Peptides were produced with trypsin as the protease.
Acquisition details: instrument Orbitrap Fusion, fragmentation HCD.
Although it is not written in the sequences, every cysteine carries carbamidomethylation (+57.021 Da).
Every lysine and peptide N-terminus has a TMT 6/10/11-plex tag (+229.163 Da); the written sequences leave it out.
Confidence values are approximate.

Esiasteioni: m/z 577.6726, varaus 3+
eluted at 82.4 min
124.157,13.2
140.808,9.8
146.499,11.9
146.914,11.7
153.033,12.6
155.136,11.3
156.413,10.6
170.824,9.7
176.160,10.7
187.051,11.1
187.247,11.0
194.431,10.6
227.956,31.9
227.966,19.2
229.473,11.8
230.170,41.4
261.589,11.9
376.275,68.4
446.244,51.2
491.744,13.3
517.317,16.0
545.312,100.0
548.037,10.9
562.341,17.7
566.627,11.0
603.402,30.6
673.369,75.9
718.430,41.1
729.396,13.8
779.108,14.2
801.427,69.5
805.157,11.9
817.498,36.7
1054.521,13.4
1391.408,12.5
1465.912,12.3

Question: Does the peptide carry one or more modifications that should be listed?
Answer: None.

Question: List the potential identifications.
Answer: ESVQQLVDNLK (prob. 0.99)

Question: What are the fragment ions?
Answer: 376.275 y1 +K; 603.402 y3 +NL; 718.430 y4 +D; 817.498 y5 +V; 446.244 b2 +ES; 545.312 b3 +V; 673.369 b4 +Q; 801.427 b5 +Q; 517.317 a3; 230.170 intact tag